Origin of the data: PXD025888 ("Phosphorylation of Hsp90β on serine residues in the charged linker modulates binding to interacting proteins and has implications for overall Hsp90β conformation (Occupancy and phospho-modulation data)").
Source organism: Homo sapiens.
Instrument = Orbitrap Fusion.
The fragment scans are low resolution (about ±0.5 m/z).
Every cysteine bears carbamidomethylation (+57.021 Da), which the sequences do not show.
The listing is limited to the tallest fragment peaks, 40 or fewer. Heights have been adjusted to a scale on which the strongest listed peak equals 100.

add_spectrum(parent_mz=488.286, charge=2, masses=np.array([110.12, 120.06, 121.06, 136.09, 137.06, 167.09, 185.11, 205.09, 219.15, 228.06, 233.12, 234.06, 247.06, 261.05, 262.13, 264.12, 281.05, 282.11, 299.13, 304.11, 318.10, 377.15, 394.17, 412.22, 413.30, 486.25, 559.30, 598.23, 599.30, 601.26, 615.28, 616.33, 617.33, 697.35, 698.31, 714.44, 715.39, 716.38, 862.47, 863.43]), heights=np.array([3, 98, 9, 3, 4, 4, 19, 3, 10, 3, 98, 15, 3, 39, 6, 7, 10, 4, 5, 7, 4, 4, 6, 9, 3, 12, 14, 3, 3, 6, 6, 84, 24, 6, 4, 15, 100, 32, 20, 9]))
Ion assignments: 185.11 is y1 +R[+10.0083], 299.13 is y2 +N, 412.22 is y3 +L, 559.30 is y4 +F, 616.33 is y5 +G, 715.39 is y6 +V, 862.47 is y7 +F, 261.05 is b2 +LF, 167.09 is y1-18, 281.05 is y2-18, 394.17 is y3-18, 697.35 is y6-18, 233.12 is a2, 120.06 is imm. F, 413.30 is y3 isotope, 617.33 is y5 isotope, 716.38 is y6 isotope, 863.43 is y7 isotope
Peptide call: LFVGFLNR[+10.0083] (99%)
Modified residues: a heavy SILAC label on R8; Formula: C41[13C]6H72N8[15N]4O10; Theoretical neutral mass: 974.5577 Da; Intensity explained: 81%; Cleavages seen: 7 of 7; Observed mass: 974.557 Da